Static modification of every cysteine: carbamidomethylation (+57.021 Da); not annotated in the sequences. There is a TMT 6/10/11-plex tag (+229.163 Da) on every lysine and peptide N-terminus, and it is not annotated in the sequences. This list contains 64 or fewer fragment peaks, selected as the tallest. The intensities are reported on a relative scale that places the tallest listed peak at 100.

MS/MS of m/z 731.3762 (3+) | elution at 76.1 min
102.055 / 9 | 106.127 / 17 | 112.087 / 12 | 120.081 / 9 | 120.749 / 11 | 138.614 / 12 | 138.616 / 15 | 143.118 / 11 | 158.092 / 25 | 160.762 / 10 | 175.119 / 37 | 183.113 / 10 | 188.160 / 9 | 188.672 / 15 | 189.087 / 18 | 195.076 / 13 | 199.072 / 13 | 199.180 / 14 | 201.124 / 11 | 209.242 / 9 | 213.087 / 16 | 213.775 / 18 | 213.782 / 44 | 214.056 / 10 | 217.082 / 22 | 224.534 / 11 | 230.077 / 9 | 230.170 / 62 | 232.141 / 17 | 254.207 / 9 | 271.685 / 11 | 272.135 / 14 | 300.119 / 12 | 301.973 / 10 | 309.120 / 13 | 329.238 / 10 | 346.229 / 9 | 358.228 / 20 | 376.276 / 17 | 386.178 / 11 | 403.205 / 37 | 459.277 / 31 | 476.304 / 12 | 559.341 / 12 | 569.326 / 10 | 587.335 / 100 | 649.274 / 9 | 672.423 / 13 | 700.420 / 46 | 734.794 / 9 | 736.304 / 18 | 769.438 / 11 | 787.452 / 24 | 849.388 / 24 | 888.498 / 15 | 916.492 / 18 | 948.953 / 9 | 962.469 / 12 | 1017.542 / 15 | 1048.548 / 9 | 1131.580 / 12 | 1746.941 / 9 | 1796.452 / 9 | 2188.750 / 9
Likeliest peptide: QTQISETNVILSMDNNR
How sure: 0.99
Modifications: only the fixed ones; Chemical formula: C87[13C]4H155N26[15N]O33S; Calculated mass: 2191.1106 Da; Matched intensity: 62%; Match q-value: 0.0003; Species: Homo sapiens; Termini: one end was not made by the enzyme
Ions assigned:
102.055 / 9 <E immonium> | 106.127 / 17 <unknown> | 112.087 / 12 <R-NH3 immonium> | 120.081 / 9 <unknown> | 120.749 / 11 <unknown> | 138.614 / 12 <unknown> | 138.616 / 15 <unknown> | 143.118 / 11 <unknown> | 158.092 / 25 <y1-NH3> | 160.762 / 10 <unknown> | 175.119 / 37 <y1> | 183.113 / 10 <internal IS-H2O> | 188.160 / 9 <unknown> | 188.672 / 15 <unknown> | 189.087 / 18 <internal SE-CO> | 195.076 / 13 <unknown> | 199.072 / 13 <internal SE-H2O> | 199.180 / 14 <unknown> | 201.124 / 11 <internal IS> | 209.242 / 9 <unknown> | 213.087 / 16 <unknown> | 213.775 / 18 <unknown> | 213.782 / 44 <unknown> | 214.056 / 10 <unknown> | 217.082 / 22 <internal SE> | 224.534 / 11 <unknown> | 230.077 / 9 <internal DN> | 230.170 / 62 <tag ion> | 232.141 / 17 <unknown> | 254.207 / 9 <unknown> | 271.685 / 11 <unknown> | 272.135 / 14 <y2-NH3> | 300.119 / 12 <unknown> | 301.973 / 10 <unknown> | 309.120 / 13 <unknown> | 329.238 / 10 <unknown> | 346.229 / 9 <unknown> | 358.228 / 20 <b1> | 376.276 / 17 <unknown> | 386.178 / 11 <y3-NH3> | 403.205 / 37 <y3> | 459.277 / 31 <b2> | 476.304 / 12 <unknown> | 559.341 / 12 <a3> | 569.326 / 10 <b3-H2O> | 587.335 / 100 <b3> | 649.274 / 9 <y5> | 672.423 / 13 <a4> | 700.420 / 46 <b4> | 734.794 / 9 <unknown> | 736.304 / 18 <y6> | 769.438 / 11 <b5-H2O> | 787.452 / 24 <b5> | 849.388 / 24 <y7> | 888.498 / 15 <a6> | 916.492 / 18 <b6> | 948.953 / 9 <unknown> | 962.469 / 12 <y8> | 1017.542 / 15 <b7> | 1048.548 / 9 <unknown> | 1131.580 / 12 <b8> | 1746.941 / 9 <unknown> | 1796.452 / 9 <unknown> | 2188.750 / 9 <unknown>

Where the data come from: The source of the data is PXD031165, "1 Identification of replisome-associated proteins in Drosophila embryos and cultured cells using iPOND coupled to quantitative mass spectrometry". The sample comes from Drosophila melanogaster. The proteins underwent trypsin digestion. How were the ions fragmented? By HCD.